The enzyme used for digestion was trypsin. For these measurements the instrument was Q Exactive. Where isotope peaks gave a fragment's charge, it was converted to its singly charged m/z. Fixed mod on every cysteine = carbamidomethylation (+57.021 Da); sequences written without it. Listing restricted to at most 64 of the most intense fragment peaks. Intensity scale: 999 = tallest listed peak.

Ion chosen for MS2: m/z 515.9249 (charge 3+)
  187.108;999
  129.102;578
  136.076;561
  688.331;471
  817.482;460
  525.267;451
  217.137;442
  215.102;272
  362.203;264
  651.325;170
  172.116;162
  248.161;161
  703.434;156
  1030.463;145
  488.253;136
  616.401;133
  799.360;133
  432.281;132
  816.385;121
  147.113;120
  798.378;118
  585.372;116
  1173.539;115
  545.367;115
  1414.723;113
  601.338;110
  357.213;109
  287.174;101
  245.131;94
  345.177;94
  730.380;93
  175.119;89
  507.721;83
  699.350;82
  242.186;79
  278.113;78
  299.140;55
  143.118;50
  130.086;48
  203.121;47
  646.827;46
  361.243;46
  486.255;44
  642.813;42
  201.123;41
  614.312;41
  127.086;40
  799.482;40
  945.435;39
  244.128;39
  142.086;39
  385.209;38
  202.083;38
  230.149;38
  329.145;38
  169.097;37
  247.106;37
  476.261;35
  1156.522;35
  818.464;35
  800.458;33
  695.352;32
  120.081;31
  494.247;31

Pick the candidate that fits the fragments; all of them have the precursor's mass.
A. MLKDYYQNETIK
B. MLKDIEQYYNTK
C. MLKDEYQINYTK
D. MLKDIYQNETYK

Which one? B, MLKDIEQYYNTK.

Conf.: very strong, 99%
Annotated peaks: {"y1": 147.113, "y2": 248.161, "y3": 362.203, "y4": 525.267, "y5": 688.331, "y6": 816.385, "y7": 945.435, "y9": 1173.539, "y10^2": 651.325, "y11": 1414.723, "b2": 245.131, "b4": 488.253, "b5": 601.338, "b6": 730.380, "y1-18": 129.102, "y1-17": 130.086, "y2-18": 230.149, "y3-17": 345.177, "y6-18": 798.378, "y6-17": 799.360, "y9-17": 1156.522, "y10-17^2": 642.813, "y11-17^2": 699.350, "a2": 217.137, "int LK": 242.186, "int KD": 244.128, "int YN": 278.113, "int LKD": 357.213, "int KDIE": 486.255, "immonium Y": 136.076}